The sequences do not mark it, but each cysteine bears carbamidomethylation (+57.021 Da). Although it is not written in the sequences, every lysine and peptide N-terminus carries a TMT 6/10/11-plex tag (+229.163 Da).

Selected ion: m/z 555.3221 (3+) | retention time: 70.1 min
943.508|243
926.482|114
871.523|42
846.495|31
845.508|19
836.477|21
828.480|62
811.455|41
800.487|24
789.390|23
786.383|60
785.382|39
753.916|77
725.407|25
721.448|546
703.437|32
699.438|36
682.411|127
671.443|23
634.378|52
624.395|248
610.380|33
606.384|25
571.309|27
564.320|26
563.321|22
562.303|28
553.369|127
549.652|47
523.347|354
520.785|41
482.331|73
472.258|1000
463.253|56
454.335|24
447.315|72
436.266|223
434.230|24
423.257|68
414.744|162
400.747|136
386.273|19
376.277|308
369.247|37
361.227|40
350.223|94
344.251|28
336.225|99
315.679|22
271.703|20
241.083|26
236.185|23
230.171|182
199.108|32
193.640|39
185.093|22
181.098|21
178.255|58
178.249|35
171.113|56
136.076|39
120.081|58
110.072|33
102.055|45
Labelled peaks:
376.277	y1
523.347	y2
624.395	y3
721.448	y4
361.227	y4++
836.477	y5
386.273	b1
193.640	b1++
699.438	b4
350.223	b4++
828.480	b5
414.744	b5++
943.508	b6
472.258	b6++
520.785	b7++
571.309	b8++
606.384	y3-H2O
703.437	y4-H2O
482.331	b2-NH3
553.369	b3-NH3
682.411	b4-NH3
811.455	b5-NH3
926.482	b6-NH3
463.253	b6-H2O++
562.303	b8-H2O++
671.443	a4
800.487	a5
171.113	internal-PT-CO
181.098	internal-PT-H2O
199.108	internal-PT
102.055	E immonium
120.081	F immonium
230.171	whole tag
Likeliest peptide: RLAEEDPTFK (confidence 0.99)
Calculated monoisotopic mass: 1662.9347 Da
Precursor mass error: +5.9 ppm
Bond coverage: 7 of 9
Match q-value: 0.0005
Precursor neutral mass: 1662.944 Da
Termini: one end was not made by the enzyme
Stretches of unproven order: L2-E4

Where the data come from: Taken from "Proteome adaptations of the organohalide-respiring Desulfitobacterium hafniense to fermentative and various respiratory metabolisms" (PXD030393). Origin (species): Desulfitobacterium hafniense DCB-2. Recorded for this sample: strain: DCB-2; material: cells; extract: OFF-Gel peptide fraction; fraction: 03. Peptides were produced with trypsin as the protease. Setup: Orbitrap Fusion Lumos, HCD.